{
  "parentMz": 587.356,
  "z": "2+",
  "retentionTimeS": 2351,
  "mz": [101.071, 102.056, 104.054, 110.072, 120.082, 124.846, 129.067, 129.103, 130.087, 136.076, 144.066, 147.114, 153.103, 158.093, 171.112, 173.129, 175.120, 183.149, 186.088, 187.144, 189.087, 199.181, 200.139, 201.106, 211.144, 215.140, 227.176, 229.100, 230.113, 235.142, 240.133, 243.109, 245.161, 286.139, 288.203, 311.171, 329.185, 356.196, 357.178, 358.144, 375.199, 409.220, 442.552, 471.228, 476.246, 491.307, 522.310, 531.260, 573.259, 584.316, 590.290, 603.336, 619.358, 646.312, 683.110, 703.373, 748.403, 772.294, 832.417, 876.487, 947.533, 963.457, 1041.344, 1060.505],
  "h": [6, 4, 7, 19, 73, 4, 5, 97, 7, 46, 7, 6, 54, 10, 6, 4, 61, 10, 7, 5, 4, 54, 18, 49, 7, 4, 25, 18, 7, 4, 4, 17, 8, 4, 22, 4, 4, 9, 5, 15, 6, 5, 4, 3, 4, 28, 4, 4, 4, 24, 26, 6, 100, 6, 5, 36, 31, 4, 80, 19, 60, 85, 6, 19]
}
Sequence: LIAKEPLSFR [firm, 99%]
Mods: none
Chemical formula: C55H92N14O14
Calculated monoisotopic mass: 1172.6917 Da
Matched intensity: 35%
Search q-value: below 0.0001
Measured neutral mass: 1172.697 Da
Stretches of unproven order: S8-F9
Identified fragments: 619.36 is y5+, 120.08 is imm(F), 175.12 is y1+, 947.53 is y8+, 199.18 is a2+, 748.40 is y6+, 227.18 is b2+, 876.49 is y7+, 158.09 is y1-NH3+, 409.22 is y3+, 329.19 is int. AKE, 522.31 is y4+, 311.17 is int. AKE-H2O, 102.06 is imm(E)
Another precursor seems to contribute: IPMELNTEAR (2+), giving 211.14 is b2+, 375.20 is y3+, 471.23 is b4+, 476.25 is y4+, 584.32 is b5+, 590.29 is y5+, 703.37 is y6+, 832.42 is y7+, 963.46 is y8+

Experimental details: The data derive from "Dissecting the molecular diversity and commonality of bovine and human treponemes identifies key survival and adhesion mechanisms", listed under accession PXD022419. Proteolytic enzyme: trypsin. Run on Q Exactive.